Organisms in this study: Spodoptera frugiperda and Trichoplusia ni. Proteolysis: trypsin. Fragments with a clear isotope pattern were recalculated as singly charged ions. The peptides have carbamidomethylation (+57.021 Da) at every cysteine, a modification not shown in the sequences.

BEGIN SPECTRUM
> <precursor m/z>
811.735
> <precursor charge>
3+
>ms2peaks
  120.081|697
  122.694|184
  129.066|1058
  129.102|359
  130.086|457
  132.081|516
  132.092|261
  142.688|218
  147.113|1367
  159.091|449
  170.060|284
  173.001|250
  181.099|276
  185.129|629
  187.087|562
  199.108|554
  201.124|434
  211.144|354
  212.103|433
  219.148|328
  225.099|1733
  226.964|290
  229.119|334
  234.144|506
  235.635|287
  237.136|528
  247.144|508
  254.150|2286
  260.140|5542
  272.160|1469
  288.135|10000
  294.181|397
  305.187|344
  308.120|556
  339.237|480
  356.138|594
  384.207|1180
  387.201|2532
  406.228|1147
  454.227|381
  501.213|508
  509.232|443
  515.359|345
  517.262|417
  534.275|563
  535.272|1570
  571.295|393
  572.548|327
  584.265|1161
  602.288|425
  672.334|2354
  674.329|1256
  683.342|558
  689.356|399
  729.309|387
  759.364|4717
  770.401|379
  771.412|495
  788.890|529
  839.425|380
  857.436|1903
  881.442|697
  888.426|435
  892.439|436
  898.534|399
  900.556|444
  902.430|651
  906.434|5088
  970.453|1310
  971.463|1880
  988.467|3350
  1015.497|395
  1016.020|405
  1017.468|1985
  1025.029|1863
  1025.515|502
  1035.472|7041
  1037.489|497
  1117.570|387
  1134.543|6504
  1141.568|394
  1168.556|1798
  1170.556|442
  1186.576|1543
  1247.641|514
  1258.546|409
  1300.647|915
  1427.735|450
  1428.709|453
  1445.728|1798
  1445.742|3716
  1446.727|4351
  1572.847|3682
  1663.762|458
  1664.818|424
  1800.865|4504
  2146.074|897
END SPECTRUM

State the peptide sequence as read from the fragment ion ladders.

The 3+ precursor ion, m/z 811.735, has neutral mass 2432.183 Da.

In the y series, reading runs from the C-terminus and begins at water plus a proton (19.018):
y1 147.113: +128.095 = K
y2 234.144: +87.031 = S
y3 305.187: +71.043 = A
y4 406.228: +101.041 = T
y5 535.272: +129.044 = E
y6 672.334: +137.062 = H
y7 759.364: +87.030 = S
y8 906.434: +147.070 = F
y9 1035.472: +129.038 = E
y10 1134.543: +99.071 = V
y11 1247.641: +113.098 = L/I
y13 1445.728: +198.087 = possibly P + T (order not shown)
y 1800.865: +355.137 = a gap of unknown composition
y 2146.074: +345.209 = a gap of unknown composition
Taking the last y ion from MH+ leaves 287.12 = possibly T + W (order not shown)

b-ion ladder, read starting at the N-terminus, from a single proton (1.007):
b2 288.135: +287.128 = possibly M + R, or T + W (order not shown)
b3 387.201: +99.066 = V
b4 534.275: +147.074 = F
b6 770.401: +236.126 = possibly H + V (order not shown)
b7 857.436: +87.035 = S
b8 988.467: +131.031 = M
b10 1186.576: +198.109 = possibly P + T (order not shown)

Across the two ladders, b 534.275 to the complement of y 1800.865: 99.06 = V
Across the two ladders, b 770.401 to the complement of y 1800.865: 137.07 = H

Result: [gap 287.128]VFVHSM[gap 198.109]LVEFSHETASK, incomplete where a mass is shown. I and L are not distinguished.

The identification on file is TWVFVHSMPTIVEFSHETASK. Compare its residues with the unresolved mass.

287.128 = TW (calculated 287.127)
198.109 = PT (calculated 198.100)
The whole peptide comes to 2432.183 Da, against 2432.183 measured.

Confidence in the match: 0.99
Fragment matches:
ion	m/z
y1	147.113
y2	234.144
y3	305.187
y4	406.228
y5	535.272
y6	672.334
y7	759.364
y8	906.434
y9	1035.472
y10	1134.543
y11	1247.641
y13	1445.728
y14^2+	788.890
y16	1800.865
y19	2146.074
b2	288.135
b3	387.201
b4	534.275
b6	770.401
b7	857.436
b8	988.467
b10	1186.576
b15^2+	881.442
y1-18	129.102
y1-17	130.086
y5-18	517.262
y8-18	888.426
y9-18	1017.468
y9-18^2+	509.232
y13-18	1427.735
y13-17	1428.709
y18-17^2+	1015.497
b7-18	839.425
b8-18	970.453
b10-18	1168.556
a2	260.140
internal-PT-18	181.099
internal-PT	199.108
internal-VE-28	201.124
internal-VF-28	219.148
internal-HS	225.099
internal-VE	229.119
internal-VH	237.136
internal-VF	247.144
internal-HSM	356.138
internal-FVH	384.207
internal-EFSH	501.213
imm. F	120.081
imm. W	159.091